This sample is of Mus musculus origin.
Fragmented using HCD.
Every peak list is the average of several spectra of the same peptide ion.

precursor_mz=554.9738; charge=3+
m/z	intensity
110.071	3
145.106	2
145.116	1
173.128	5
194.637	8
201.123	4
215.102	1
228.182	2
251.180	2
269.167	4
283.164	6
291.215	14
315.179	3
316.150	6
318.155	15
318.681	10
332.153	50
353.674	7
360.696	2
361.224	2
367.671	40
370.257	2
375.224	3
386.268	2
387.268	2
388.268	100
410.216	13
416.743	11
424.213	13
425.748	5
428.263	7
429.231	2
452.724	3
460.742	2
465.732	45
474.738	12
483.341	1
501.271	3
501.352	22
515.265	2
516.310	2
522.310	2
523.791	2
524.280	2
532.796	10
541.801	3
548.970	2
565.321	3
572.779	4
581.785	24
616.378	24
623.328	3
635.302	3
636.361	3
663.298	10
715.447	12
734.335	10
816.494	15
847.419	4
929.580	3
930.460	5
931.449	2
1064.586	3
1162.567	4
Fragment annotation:
ion	m/z
y1+ +K[+144.1021]	291.22
y2+ +P	388.27
y2++	194.64
y3+ +L	501.35
y3++	251.18
y4+ +D	616.38
y5+ +V	715.45
y6+ +T	816.49
y7+ +L	929.58
b4+	663.30
b4++	332.15
b5+ +A	734.34
b5++	367.67
b6+ +L	847.42
b6++	424.21
b7++ +T	474.74
b9+ +VD	1162.57
b9++	581.79
y2-H2O+	370.26
y3-H2O+	483.34
b2-H3PO4+	315.18
b3-H3PO4+	428.26
b4-H3PO4+	565.32
b4-H3PO4++	283.16
b5-H3PO4+	636.36
b5-H3PO4++	318.68
b6-H3PO4++	375.22
b7-H2O+	930.46
b7-H3PO4++	425.75
b7-H2O++	465.73
b8-H2O++	515.27
b9-H3PO4+	1064.59
b9-H3PO4++	532.80
b9-H2O++	572.78
a4+	635.30
p-H3PO4+++	522.31
p-H2O+++	548.97
int(TV-CO)	173.13
int(TV)	201.12
int(VD)	215.10
int(TVD)	316.15
int(LTVD)	429.23
imm(H)	110.07
whole tag	145.11
b7-H2O+ M+1	931.45
Best candidate: [+144.1021]-TS[+79.9663]LHALTVDLPK[+144.1021] (70%) / [+144.1021]-T[+79.9663]SLHALTVDLPK[+144.1021] (25%)
The peaks do not settle the modification site.
Protein match: FERM, ARHGEF and pleckstrin domain-containing protein 2 (Farp2, Q91VS8) | Residues: 374-385 | Protein's organism: Mus musculus